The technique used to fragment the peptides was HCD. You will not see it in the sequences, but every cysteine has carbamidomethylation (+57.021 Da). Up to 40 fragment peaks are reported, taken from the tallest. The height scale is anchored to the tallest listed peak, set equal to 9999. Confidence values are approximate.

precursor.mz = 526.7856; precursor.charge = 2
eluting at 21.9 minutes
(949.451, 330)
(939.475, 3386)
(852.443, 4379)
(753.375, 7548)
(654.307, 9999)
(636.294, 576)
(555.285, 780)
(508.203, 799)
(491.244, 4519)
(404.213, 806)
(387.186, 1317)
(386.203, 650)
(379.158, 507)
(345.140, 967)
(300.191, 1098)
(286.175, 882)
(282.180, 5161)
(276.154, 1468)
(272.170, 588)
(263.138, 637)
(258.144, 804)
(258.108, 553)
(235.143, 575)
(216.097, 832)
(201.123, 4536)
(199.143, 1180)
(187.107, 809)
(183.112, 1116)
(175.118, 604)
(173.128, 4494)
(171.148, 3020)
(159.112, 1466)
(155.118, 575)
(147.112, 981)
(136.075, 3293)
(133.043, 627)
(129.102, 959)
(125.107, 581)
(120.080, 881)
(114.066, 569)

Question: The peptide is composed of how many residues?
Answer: 9 residues in total.

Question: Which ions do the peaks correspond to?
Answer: 147.112 = y(1) +K, 276.154 = y(2) +E, 404.213 = y(3) +Q, 491.244 = y(4) +S, 654.307 = y(5) +Y, 753.375 = y(6) +V, 852.443 = y(7) +V, 939.475 = y(8) +S, 201.123 = b(2) +LS, 300.191 = b(3) +V, 129.102 = y(1)-H2O, 258.144 = y(2)-H2O, 386.203 = y(3)-H2O, 387.186 = y(3)-NH3, 636.294 = y(5)-H2O, 183.112 = b(2)-H2O, 282.180 = b(3)-H2O, 173.128 = a(2), 159.112 = int SV-CO, 171.148 = int VV-CO, 187.107 = int SV, 199.143 = int VV, 216.097 = int SQ, 235.143 = int VY-CO, 258.108 = int QE, 263.138 = int VY, 286.175 = int SVV, 345.140 = int SQE, 379.158 = int YSQ, 508.203 = int YSQE, 136.075 = immonium Y

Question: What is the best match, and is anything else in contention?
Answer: LSVVYSQEK
Certainty: 99%
Other possibilities: -

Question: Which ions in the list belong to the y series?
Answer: y1, y2, y3, y4, y5, y6, y7 and y8.